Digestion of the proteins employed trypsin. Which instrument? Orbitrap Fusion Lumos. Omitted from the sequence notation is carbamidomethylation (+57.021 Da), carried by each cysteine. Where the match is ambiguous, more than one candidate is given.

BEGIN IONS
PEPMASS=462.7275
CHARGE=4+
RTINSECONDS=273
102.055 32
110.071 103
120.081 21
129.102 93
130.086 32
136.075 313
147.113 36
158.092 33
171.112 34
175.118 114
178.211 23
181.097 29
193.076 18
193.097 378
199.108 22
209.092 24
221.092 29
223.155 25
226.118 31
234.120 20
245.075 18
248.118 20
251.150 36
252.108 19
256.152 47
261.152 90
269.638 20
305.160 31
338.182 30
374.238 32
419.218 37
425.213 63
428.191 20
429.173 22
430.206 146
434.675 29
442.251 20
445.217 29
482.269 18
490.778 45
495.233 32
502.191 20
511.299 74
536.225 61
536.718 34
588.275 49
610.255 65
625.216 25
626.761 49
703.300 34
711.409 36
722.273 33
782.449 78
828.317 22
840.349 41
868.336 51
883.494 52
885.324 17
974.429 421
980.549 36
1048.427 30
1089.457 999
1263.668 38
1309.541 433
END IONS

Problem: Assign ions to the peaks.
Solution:
* 102.055 = imm(E)
* 110.071 = imm(H)
* 129.102 = y1-H2O
* 130.086 = y1-NH3
* 147.113 = y1
* 226.118 = b2-H2O
* 248.118 = b4^2
* 256.152 = y4^2
* 261.152 = y2
* 338.182 = internal-SIH
* 374.238 = y3
* 434.675 = b7^2
* 442.251 = y8^2
* 482.269 = y9-NH3^2
* 490.778 = y9^2
* 495.233 = b4
* 511.299 = y4
* 610.255 = b5
* 711.409 = y6
* 722.273 = b6-NH3
* 782.449 = y7
* 840.349 = a7
* 868.336 = b7
* 883.494 = y8
* 980.549 = y9
* 1048.427 = b9-H2O

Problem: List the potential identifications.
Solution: DKNHDEEPTASIHLNK (near certain, 99%)

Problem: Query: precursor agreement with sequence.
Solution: The error is 0.0 ppm, given a calculated m/z of 462.7275.

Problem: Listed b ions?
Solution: b4, b5 and b7.

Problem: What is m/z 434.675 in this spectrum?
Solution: Peak at m/z 434.675, assigned b7^2: the first 7 residues (DKNHDEE), charge 2+.

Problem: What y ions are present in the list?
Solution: y1, y2, y3, y4, y6, y7, y8 and y9.